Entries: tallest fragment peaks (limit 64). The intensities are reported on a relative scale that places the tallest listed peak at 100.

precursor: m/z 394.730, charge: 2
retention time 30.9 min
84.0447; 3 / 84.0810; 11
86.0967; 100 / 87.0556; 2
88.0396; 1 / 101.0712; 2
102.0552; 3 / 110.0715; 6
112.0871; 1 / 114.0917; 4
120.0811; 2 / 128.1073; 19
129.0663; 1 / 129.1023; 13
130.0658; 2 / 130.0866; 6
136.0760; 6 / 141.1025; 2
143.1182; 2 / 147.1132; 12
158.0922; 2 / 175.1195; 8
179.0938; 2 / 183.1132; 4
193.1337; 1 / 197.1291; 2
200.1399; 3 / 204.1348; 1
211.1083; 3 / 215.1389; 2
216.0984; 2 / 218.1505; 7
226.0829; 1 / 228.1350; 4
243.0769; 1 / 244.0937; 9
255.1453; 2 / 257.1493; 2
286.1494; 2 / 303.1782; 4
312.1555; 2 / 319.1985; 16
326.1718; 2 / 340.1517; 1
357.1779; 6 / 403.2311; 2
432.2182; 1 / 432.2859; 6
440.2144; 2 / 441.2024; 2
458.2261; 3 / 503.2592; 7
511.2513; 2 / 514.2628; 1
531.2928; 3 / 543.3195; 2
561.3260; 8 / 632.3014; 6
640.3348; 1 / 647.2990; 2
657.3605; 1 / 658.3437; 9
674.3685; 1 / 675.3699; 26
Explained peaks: {"imm E-H2O": 84.0447, "imm K-NH3": 84.0810, "imm L/I": 86.0967, "imm N": 87.0556, "imm E": 102.0552, "y1-H2O": 129.1023, "y1-NH3": 130.0866, "y1": 147.1132, "internal IT-H2O": 197.1291, "a2": 200.1399, "b2-NH3": 211.1083, "internal IT": 215.1389, "internal NE-CO": 216.0984, "y2": 218.1505, "internal NE-H2O": 226.0829, "b2": 228.1350, "internal NE": 244.0937, "y3": 319.1985, "b3-NH3": 340.1517, "b3": 357.1779, "y4": 432.2859, "internal NEIT": 458.2261, "y5-H2O": 543.3195, "y5": 561.3260, "y6-H2O": 657.3605, "y6-NH3": 658.3437, "y6": 675.3699}
Putative peptide: INEITAK - 99%
PTMs: none; Molecular formula: C34H61N9O12; Explained intensity: 70%; Bonds covered: 6 of 6; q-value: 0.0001; Measured neutral mass: 787.445 Da

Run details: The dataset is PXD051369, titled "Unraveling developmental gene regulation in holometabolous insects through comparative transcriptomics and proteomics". The sample comes from Bombyx mori. Conditions of this sample: material: whole animal; time: pupa, day 3 post-pupation; stage: pupa. The proteins had been digested by trypsin. Which instrument and fragmentation? Orbitrap Exploris 480 and HCD.